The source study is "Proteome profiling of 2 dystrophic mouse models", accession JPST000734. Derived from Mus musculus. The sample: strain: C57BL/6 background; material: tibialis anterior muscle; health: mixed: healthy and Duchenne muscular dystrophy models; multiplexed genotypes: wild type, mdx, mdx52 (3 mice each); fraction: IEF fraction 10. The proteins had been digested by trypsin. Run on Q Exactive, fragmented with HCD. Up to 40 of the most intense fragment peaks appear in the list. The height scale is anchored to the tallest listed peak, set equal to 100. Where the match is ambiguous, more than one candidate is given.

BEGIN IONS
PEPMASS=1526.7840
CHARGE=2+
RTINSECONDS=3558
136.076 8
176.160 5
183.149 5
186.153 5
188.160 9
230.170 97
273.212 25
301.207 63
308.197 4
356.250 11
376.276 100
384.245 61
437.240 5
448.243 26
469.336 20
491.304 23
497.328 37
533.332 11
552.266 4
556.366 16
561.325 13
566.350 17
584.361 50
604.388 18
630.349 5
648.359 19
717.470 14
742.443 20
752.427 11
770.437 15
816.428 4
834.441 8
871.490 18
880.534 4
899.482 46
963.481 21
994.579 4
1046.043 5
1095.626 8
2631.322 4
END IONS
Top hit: (+229.16)-AM(+15.99)LSWEPPLEDGGSEITNYIIDK(+229.16)
Est. probability: 99%
Mods: a TMT 6/10/11-plex tag on the N-terminus, oxidation on M2 and a TMT 6/10/11-plex tag on K23
Chemical formula: C131[13C]8H216N28[15N]2O44S
Precursor error: +0.6 ppm
Share of listed intensity explained: 83%
Source protein: Titin (Ttn, A2ASS6)
Protein positions: 21194-21216
Measured neutral mass: 3051.553 Da
Stretches of unproven order: P7-I16
Annotated peaks: Imm-Y 136.08 | intact tag 230.17 | a1 273.21 | b1 301.21 | int(PPL) 308.20 | y1 376.28 | b2-CH4SO 384.25 | int(EPPL) 437.24 | b2 448.24 | y2 491.30 | b3-CH4SO 497.33 | a3 533.33 | int(PPLED) 552.27 | b3 561.33 | b4-CH4SO 584.36 | y3 604.39 | b4-H2O 630.35 | b4 648.36 | y4 717.47 | b5-CH4SO 770.44 | b5-H2O 816.43 | b5 834.44 | y5 880.53 | b6-CH4SO 899.48 | b6 963.48 | y6 994.58 | y7 1095.63